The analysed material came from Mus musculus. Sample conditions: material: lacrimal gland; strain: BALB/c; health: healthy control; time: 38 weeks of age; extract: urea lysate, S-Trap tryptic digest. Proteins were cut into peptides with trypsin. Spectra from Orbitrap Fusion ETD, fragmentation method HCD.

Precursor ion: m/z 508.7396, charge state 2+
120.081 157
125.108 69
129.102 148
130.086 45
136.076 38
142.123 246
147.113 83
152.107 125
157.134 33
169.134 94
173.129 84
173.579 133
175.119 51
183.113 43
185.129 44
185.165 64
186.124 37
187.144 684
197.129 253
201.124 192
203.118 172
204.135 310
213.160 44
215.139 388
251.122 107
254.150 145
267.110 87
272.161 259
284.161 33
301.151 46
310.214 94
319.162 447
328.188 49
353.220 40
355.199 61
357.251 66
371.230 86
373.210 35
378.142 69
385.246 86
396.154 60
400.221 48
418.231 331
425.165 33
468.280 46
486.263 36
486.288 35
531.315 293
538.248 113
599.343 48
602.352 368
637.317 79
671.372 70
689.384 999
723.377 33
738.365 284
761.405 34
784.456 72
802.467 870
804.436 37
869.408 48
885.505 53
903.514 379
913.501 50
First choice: FMTVLC[Methylthio]TR - 0.90
PTMs: methylthio (MMTS) blocking on C6 | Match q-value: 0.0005 | Precursor neutral mass: 1015.465 Da | Residues the ladder does not order: C6-T7
Identified fragments: 120.081 -> F immonium, 175.119 -> y1, 251.122 -> a2, 319.162 -> y5++, 425.165 -> y3, 538.248 -> y4, 637.317 -> y5, 738.365 -> y6, 869.408 -> y7
Likely co-fragmented peptide: LTLSALVDGK [z=2] - 147.113 -> y1, 204.135 -> y2, 215.139 -> b2, 418.231 -> y4, 531.315 -> y5, 602.352 -> y6, 689.384 -> y7, 802.467 -> y8, 903.514 -> y9